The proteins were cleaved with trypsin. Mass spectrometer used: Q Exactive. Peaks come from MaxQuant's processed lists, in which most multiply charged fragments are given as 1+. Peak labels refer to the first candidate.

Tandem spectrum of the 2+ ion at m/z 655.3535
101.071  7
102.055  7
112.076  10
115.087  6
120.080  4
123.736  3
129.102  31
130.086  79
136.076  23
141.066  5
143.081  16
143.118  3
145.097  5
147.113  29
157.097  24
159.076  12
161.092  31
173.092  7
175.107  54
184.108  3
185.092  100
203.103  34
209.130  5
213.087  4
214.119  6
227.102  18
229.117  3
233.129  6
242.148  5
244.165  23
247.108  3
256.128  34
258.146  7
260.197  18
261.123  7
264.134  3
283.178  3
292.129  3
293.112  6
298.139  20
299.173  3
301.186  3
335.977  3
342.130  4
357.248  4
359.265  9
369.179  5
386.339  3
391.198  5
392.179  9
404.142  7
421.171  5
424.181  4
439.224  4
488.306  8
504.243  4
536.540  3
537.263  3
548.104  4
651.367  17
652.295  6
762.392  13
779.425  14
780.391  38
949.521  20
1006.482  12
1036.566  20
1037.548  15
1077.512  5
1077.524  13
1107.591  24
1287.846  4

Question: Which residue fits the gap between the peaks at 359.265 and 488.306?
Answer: The two peaks differ by 129.041; this matches glutamate (E), residue mass 129.043.

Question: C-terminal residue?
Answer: Lysine [K].

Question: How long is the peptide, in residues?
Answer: It contains 12 residues.

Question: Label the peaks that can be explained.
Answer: b2-H2O (185.09); y1-NH3 (130.09); a2 (175.11); b3-H2O (256.13); b2 (203.10); y1-H2O (129.10); y1 (147.11); y10 (1107.59); imm Y (136.08); y9 (1036.57); y8 (949.52); y2 (260.20); y5 (651.37); y6 (779.43); y6-NH3 (762.39); internal AS (159.08); y3 (359.27); internal YEV (392.18); y4 (488.31); imm E (102.06); internal TA (173.09); internal SGL (258.15); imm Q (101.07); internal YE (293.11); internal AS-H2O (141.07); internal TA-CO (145.10); internal LQ (242.15); internal QYE (421.17); internal QY-CO (264.13); internal QY (292.13); internal EV (229.12); internal GLQ (299.17)

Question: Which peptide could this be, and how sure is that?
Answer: TTASGLQYEVLK
ID confidence: confident, 99%